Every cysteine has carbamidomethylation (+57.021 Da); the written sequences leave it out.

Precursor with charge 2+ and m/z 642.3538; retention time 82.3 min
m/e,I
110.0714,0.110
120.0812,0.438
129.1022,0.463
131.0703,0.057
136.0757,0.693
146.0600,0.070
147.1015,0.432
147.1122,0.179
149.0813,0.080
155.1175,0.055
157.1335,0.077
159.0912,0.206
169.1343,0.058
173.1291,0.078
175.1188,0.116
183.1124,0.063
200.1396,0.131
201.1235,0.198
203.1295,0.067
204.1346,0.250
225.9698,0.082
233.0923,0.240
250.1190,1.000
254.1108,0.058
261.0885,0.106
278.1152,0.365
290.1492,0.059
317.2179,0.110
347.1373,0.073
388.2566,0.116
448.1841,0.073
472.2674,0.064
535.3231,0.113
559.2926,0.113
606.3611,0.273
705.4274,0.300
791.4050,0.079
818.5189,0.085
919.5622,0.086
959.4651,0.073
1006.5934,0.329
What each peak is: y1 = 147.1122; y2 = 204.1346; y3 = 317.2179; y4 = 388.2566; y5 = 535.3231; y6 = 606.3611; y7 = 705.4274; y8 = 818.5189; y9 = 919.5622; y10 = 1006.5934; b2 = 278.1152; y1-18 = 129.1022; b2-17 = 261.0885; b3-18 = 347.1373; b4-18 = 448.1841; a2 = 250.1190; internal-AFA = 290.1492; Imm-F = 120.0812; Imm-Y = 136.0757
Plausible peptides:
#1 NYSTIVAFAIGK, confident, 99%
Modified residues: none | Elemental formula: C60H94N14O17 | Theoretical neutral mass: 1282.6921 Da | Precursor mass error: +0.7 ppm | Explained intensity: 67% | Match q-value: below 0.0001 | Protein match: Aspartyl aminopeptidase (A0A3Q7FNP5) | Taxon: Solanum lycopersicum | Precursor neutral mass: 1282.693 Da | Residues the ladder does not order: N1-Y2

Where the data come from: Sampled organism(s): Solanum lycopersicum. Cleavage enzyme: trypsin. For these measurements the instrument was Q Exactive.